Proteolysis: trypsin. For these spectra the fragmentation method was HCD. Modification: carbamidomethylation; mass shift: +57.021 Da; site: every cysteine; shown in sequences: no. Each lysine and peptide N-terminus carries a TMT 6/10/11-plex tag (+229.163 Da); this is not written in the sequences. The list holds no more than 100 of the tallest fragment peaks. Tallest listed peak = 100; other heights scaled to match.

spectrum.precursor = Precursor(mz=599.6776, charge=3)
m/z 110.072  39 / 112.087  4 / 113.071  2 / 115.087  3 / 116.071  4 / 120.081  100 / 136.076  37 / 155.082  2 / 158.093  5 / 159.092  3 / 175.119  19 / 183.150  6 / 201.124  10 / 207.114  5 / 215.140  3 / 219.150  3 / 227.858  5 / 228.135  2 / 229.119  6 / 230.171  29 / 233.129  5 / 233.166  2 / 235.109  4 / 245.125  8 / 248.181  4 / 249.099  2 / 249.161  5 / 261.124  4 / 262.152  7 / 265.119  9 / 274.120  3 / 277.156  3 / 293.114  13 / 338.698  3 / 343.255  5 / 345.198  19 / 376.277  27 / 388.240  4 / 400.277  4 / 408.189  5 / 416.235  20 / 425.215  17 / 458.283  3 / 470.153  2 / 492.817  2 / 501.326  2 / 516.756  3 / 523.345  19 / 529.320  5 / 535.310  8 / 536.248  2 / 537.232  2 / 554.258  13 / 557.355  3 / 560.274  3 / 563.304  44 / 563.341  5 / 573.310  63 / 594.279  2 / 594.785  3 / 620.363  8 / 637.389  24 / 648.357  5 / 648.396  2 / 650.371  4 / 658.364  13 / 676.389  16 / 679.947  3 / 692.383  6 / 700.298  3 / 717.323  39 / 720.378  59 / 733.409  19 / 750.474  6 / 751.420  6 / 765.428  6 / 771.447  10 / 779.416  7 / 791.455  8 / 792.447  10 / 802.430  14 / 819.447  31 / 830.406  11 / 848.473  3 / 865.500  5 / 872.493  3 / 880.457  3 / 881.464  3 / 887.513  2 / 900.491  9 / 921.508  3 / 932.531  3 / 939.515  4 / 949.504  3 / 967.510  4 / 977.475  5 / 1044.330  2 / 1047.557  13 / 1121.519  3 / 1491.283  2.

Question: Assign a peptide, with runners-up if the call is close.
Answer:
* DLDFVIDINFK 99%

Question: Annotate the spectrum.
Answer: 120.08: F immonium; 230.17: whole tag; 345.20: b1; 376.28: y1; 458.28: b2; 523.35: y2; 573.31: b3; 620.36: y3-NH3; 637.39: y3; 692.38: a4; 720.38: b4; 750.47: y4; 791.46: a5; 819.45: b5; 848.47: y5-NH3; 865.50: y5; 932.53: b6; 1047.56: b7